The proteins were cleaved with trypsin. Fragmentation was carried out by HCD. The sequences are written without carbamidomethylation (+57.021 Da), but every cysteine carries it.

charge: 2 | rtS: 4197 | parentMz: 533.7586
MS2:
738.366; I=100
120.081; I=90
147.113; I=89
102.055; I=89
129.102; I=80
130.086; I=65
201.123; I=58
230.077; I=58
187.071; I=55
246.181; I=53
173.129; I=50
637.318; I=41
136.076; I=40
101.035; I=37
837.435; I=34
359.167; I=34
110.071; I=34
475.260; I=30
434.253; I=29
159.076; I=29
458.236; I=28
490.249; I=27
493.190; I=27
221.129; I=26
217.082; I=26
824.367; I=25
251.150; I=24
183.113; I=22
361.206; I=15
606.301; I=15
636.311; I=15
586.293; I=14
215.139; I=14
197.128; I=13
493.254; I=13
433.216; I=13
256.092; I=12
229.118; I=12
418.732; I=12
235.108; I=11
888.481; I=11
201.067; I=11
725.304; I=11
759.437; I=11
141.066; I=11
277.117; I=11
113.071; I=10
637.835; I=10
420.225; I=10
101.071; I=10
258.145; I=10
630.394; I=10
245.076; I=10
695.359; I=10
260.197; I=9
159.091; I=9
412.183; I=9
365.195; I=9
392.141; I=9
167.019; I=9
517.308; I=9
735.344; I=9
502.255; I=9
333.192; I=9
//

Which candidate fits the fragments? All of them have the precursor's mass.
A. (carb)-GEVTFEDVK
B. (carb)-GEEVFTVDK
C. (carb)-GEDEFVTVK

Answer: A
The b and y ion matches total 9 for A, 5 for B and 5 for C.

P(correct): 0.99
Annotation:
- 738.366: y6
- 120.081: imm(F)
- 147.113: y1
- 102.055: imm(E)
- 129.102: y1-H2O
- 130.086: y1-NH3
- 230.077: b2
- 246.181: y2
- 637.318: y5
- 101.035: b1
- 837.435: y7
- 490.249: y4
- 493.190: int(TFED)
- 361.206: y3
- 412.183: b4-H2O
Likely also present: SRDVQGTDASLDEELDRVK [z=4] - b3 359.167, b4 458.236, y4 517.308, b5 586.293, y5 630.394, y6 759.437, y7 888.481